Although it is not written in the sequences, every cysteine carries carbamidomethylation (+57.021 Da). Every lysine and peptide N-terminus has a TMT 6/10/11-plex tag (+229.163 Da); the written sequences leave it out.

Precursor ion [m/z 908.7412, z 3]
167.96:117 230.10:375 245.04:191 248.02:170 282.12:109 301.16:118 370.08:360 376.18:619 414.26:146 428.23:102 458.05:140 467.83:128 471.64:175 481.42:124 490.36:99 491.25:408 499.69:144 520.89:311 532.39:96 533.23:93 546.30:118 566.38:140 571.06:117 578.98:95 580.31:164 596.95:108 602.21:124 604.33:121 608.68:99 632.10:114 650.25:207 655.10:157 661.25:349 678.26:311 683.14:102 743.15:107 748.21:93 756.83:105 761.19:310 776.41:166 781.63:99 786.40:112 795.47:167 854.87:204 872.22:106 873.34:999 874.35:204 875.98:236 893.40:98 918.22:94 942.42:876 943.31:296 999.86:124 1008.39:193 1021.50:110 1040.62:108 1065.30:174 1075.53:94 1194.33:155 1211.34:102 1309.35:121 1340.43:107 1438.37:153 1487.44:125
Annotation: 301.16 (b_1) | 370.08 (b_2-H3PO4) | 376.18 (y_1) | 491.25 (y_2) | 520.89 (y_7²⁺) | 580.31 (b_4-H3PO4) | 604.33 (y_3) | 650.25 (a_4) | 655.10 (b_10²⁺) | 661.25 (y_4) | 678.26 (b_4) | 756.83 (y_11-H2O²⁺) | 776.41 (y_5) | 795.47 (b_6-H3PO4) | 875.98 (parent-H3PO4³⁺) | 893.40 (b_6) | 942.42 (y_7-H3PO4) | 943.31 (y_6) | 1008.39 (b_7) | 1065.30 (b_8) | 1194.33 (b_9) | 1309.35 (b_10) | 1438.37 (b_11)
Candidate: AS[+79.9663]PITNDGEDEFVPS[+79.9663]DGLDK (prob. 0.99)
Chemical formula: C105[13C]8H178N24[15N]2O47P2
Calculated mass: 2723.2022 Da
Precursor mass error: -0.2 ppm
Precursor neutral mass: 2723.202 Da

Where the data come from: Sample organism: Homo sapiens. Recorded for this sample: material: liver biopsy; clinical group: chronic hepatitis C virus infection; treatment: before and after direct-acting antiviral therapy mixed in TMT plex. Instrument used: Orbitrap Fusion. The fragment scans are low resolution (about ±0.5 m/z).